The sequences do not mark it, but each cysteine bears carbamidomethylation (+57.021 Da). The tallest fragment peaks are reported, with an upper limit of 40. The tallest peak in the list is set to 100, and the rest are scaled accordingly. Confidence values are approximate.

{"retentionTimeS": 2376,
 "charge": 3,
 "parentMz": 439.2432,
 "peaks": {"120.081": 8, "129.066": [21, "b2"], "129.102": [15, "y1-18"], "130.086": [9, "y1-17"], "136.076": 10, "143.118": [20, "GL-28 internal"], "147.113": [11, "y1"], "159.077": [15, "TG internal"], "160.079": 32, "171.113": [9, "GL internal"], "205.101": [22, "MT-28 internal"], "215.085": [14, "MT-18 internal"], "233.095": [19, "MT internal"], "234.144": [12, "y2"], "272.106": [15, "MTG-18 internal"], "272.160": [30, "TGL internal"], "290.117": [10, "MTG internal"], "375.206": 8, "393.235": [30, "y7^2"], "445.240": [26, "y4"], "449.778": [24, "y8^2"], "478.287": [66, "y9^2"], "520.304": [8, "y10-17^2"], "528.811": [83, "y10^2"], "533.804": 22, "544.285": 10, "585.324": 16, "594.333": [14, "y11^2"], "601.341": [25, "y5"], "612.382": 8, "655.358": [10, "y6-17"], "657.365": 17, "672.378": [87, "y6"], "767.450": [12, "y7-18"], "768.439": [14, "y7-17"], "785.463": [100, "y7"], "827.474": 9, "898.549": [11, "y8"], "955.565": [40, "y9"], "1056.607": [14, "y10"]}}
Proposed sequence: GAMTGLLARPNSK
Estimated probability: 99%
Runners-up: n/a
PTMs: none; Precursor error: -0.0 ppm; Share of listed intensity explained: 85%; Bond coverage: 10 of 12; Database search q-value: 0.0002; Protein match: Medium/long-chain-fatty-acid--CoA ligase FadD6 (fadD6, O05307); Organism: Mycobacterium tuberculosis; Order not shown by the fragments: G1-A2, P10-N11

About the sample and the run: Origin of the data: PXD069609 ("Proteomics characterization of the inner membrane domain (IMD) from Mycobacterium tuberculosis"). The sample derives from Mycobacterium tuberculosis TBR27. Membrane fractions pelleted, SDS-PAGE short run, in-gel trypsin digestion; nanoLC on C18 column, 150 min gradient, Q Exactive DDA, HCD. Recorded for this sample: material: inner membrane domain fraction; medium: Middlebrook 7H9 with OADC. Enzymatic digestion was performed using trypsin. MS/MS acquired on Q Exactive.